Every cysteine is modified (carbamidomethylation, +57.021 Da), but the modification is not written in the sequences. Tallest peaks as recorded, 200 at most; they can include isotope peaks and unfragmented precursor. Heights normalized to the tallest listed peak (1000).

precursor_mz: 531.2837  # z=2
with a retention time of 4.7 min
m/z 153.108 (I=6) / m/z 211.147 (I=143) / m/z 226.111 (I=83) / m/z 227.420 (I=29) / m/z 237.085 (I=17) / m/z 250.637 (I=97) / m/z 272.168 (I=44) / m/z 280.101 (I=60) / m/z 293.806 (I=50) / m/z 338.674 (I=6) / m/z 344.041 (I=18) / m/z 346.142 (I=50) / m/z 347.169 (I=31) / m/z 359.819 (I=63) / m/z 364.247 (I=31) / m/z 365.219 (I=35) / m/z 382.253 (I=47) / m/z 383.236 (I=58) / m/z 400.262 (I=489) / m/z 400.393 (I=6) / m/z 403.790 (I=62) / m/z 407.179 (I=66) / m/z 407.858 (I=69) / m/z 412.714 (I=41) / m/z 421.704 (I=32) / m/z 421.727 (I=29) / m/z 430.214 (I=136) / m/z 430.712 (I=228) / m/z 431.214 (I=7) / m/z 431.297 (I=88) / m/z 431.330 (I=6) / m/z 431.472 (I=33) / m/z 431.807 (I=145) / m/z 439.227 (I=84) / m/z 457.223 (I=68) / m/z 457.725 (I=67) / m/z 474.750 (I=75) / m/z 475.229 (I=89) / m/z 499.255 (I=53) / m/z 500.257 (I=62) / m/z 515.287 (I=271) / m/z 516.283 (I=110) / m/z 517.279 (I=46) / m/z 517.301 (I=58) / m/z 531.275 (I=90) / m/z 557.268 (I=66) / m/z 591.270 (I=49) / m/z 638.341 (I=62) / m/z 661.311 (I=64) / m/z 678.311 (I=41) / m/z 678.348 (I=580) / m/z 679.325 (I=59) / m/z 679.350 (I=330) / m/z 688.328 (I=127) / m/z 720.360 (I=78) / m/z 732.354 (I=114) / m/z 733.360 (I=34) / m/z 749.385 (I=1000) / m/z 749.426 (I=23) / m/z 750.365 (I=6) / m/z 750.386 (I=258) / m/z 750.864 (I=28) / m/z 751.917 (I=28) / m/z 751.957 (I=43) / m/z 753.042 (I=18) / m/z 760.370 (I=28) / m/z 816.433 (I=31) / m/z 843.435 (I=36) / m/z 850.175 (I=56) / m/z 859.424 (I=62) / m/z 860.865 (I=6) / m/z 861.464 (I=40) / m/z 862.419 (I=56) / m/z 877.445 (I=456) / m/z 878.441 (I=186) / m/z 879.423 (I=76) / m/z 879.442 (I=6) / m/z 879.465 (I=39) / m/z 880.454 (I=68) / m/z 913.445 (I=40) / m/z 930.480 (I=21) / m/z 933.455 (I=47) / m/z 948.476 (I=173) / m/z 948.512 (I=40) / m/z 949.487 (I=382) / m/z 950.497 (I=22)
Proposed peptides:
1. IAQAYDKPR (confidence 99%)
PTMs: none
Molecular formula: C47H76N14O14
Calculated monoisotopic mass: 1060.5665 Da
Error: -12.9 ppm
Matched intensity: 56%
Backbone bonds with an ion: 7 of 8
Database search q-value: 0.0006
Peptide ends: one end was not made by the enzyme
Order not fixed by the main ion series: P8-R9
Annotation: 272.168 is y2, 382.253 is y3-H2O, 383.236 is y3-NH3, 400.262 is y3, 430.214 is y7-H2O 2+, 430.712 is y7-NH3 2+, 431.214 is y7-NH3 2+ iso1, 439.227 is y7 2+, 474.750 is y8 2+, 515.287 is y4, 678.348 is y5, 679.350 is y5 iso1, 732.354 is y6-NH3, 733.360 is y6-NH3 iso1, 749.385 is y6, 750.386 is y6 iso1, 859.424 is y7-H2O, 877.445 is y7, 878.441 is y7 iso1, 879.442 is y7 iso2, 930.480 is y8-H2O, 948.476 is y8

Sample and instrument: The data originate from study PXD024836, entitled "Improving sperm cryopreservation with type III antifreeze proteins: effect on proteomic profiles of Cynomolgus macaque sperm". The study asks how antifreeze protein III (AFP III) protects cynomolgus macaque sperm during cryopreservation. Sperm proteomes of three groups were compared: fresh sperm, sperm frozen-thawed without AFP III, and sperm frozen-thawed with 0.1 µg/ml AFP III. The sample: organism: Macaca fascicularis; material: sperm. The proteins were cleaved with trypsin. What were the spectra measured on? timsTOF Pro.